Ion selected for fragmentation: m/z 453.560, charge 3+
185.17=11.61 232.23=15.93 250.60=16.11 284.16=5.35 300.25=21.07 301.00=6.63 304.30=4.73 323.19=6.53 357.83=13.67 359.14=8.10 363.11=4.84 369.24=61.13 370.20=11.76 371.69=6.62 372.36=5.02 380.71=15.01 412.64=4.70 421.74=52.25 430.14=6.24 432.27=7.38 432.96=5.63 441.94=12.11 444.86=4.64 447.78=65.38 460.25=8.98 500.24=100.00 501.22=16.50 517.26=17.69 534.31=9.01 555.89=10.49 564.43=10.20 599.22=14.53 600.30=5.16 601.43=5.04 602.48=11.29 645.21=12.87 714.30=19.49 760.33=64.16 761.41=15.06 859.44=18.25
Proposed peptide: [TMT6plex]-ETGQDVMHGR, very high
PTMs: a TMT 6/10/11-plex tag on the N-terminus
Chemical formula: C52[13C]4H92N17[15N]O19S
Backbone bonds with an ion: 8 of 9
Protein: E3 ubiquitin-protein ligase (PAPYR_5673, A0ABQ8UGX6)
Interpreted peaks:
185.17=11.61[y3²⁺] 232.23=15.93[y2] 250.60=16.11[y4²⁺] 284.16=5.35[?] 300.25=21.07[y5²⁺] 301.00=6.63[?] 304.30=4.73[?] 323.19=6.53[b4²⁺] 357.83=13.67[y6²⁺] 359.14=8.10[b1] 363.11=4.84[?] 369.24=61.13[y3] 370.20=11.76[y3 M+1] 371.69=6.62[b5-H2O²⁺] 372.36=5.02[?] 380.71=15.01[b5²⁺] 412.64=4.70[y7-H2O²⁺] 421.74=52.25[y7²⁺] 430.14=6.24[b6²⁺] 432.27=7.38[a2] 432.96=5.63[?] 441.94=12.11[?] 444.86=4.64[?] 447.78=65.38[precursor-H2O³⁺] 460.25=8.98[b2] 500.24=100.00[y4] 501.22=16.50[y4 M+1] 517.26=17.69[b3] 534.31=9.01[?] 555.89=10.49[?] 564.43=10.20[b8²⁺] 599.22=14.53[y5] 600.30=5.16[y5 M+1] 601.43=5.04[?] 602.48=11.29[?] 645.21=12.87[b4] 714.30=19.49[y6] 760.33=64.16[b5] 761.41=15.06[b5 M+1] 859.44=18.25[b6]

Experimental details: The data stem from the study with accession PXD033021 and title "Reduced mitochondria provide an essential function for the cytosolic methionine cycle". Sample organism: Paratrimastix pyriformis. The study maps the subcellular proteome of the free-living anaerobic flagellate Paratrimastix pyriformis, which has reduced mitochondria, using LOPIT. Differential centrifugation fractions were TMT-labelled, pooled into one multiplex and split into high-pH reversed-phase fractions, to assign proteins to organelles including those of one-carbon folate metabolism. The sample: material: cells; tmt channels: differential centrifugation subcellular fractions (LOPIT). Digestion protease: trypsin. These are CID spectra acquired on Orbitrap Fusion. Low-resolution MS/MS; allow 0.5 m/z on fragment masses.